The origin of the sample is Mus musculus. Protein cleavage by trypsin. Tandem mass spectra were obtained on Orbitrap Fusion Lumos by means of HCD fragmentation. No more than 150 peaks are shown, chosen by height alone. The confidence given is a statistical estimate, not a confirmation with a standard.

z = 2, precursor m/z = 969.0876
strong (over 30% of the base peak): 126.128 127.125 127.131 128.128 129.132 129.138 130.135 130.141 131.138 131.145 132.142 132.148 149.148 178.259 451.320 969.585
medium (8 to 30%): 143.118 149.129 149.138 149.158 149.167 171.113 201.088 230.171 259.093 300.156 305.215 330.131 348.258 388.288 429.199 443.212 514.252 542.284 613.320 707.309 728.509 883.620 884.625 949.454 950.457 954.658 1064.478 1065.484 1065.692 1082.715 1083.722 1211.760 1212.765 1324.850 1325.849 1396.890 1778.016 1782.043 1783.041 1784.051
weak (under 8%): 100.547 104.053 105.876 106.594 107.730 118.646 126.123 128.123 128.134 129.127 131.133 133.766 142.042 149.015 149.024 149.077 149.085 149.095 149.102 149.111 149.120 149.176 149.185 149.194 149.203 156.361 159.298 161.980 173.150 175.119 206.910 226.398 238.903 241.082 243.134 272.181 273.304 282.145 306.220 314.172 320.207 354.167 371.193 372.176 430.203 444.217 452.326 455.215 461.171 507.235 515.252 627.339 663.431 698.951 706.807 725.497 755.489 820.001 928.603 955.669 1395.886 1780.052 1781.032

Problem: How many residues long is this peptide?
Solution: It contains 12 residues.

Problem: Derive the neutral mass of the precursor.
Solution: Using (m/z − 1.00728) × 2, the mass is 1936.161 Da.

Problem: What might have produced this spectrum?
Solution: VAEELALEQAK[TMTpro]K[TMTpro] (secure, 99%)

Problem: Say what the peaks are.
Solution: 126.13 reporter ion, 132.15 reporter ion, 128.13 reporter ion, 131.14 reporter ion, 127.13 reporter ion, 127.13 reporter ion, 132.14 reporter ion, 129.14 reporter ion, 129.13 reporter ion, 130.14 reporter ion, 130.14 reporter ion, 131.15 reporter ion, 451.32 y1+, 429.20 b4+, 171.11 b2+, 954.66 y3+, 300.16 b3+, 883.62 y2+, 1082.72 y4+, 1211.76 y5+, 330.13 internal AEE, 305.22 cleaved tag, 1083.72 y4+ 13C, 613.32 b6+, 1396.89 y7+ 13C, 1324.85 y6+, 1325.85 y6+ 13C, 443.21 internal AEEL, 542.28 b5+, 1212.77 y5+ 13C, 1065.69 y4-NH3+, 143.12 a2+, 884.63 y2+ 13C, 1395.89 y7+, 128.13 reporter ion, 452.33 y1+ 13C, 128.12 reporter ion, 314.17 internal ELA, 126.12 reporter ion, 372.18 internal EEL, 955.67 y3+ 13C, 444.22 internal AEEL 13C, 371.19 internal LEQ, 430.20 b4+ 13C, 306.22 cleaved tag 13C, 282.15 b3-H2O+, 354.17 internal EEL-H2O, 131.13 reporter ion, 129.13 reporter ion

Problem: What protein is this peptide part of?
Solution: MICOS complex subunit Mic19 (Chchd3, Q9CRB9), residues 66 to 77.

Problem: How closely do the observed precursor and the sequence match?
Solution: The expected m/z is 969.0818, making the error +6.0 ppm.

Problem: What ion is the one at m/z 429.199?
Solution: Peak at m/z 429.199, assigned b4+: the first 4 residues (VAEE), charge 1+.